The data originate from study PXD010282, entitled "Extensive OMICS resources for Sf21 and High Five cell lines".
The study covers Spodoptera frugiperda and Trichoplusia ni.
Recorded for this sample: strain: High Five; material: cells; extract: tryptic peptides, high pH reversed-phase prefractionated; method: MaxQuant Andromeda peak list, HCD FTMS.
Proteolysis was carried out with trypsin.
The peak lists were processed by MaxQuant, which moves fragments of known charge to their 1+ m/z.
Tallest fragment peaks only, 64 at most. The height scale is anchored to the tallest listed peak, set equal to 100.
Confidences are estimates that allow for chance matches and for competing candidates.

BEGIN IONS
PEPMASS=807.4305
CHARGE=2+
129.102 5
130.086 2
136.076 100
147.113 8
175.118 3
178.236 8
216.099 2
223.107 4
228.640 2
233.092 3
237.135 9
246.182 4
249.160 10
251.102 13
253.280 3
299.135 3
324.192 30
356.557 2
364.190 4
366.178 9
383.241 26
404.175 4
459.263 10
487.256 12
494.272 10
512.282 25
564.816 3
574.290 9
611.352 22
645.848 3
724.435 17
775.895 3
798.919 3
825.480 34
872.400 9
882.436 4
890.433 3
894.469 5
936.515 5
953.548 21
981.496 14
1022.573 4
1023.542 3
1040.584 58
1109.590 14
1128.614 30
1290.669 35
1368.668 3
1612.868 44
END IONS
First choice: (pyro)-QVLYSSQTLVEHVK [confident]
Chemical formula: C73H116N18O23 | Calculated mass: 1612.8461 Da | Matched intensity: 78% | Bond coverage: 11 of 13 | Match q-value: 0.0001 | Precursor neutral mass: 1612.846 Da | Stretches of unproven order: Q1-L3
Ions assigned:
mz,ion
147.113,y1
246.182,y2
383.241,y3
512.282,y4
611.352,y5
724.435,y6
825.480,y7
953.548,y8
1040.584,y9
1290.669,y11
645.848,y11++
324.192,b3
487.256,b4
574.290,b5
890.433,b8
1368.668,b12
129.102,y1-H2O
130.086,y1-NH3
494.272,y4-H2O
936.515,y8-NH3
1022.573,y9-H2O
1023.542,y9-NH3
1109.590,y10-H2O
459.263,a4
798.919,p-NH3++
216.099,internal SQ
223.107,internal YS-CO
233.092,internal YS-H2O
237.135,internal HV
251.102,internal YS
366.178,internal VEH
404.175,internal SSQT
136.076,imm Y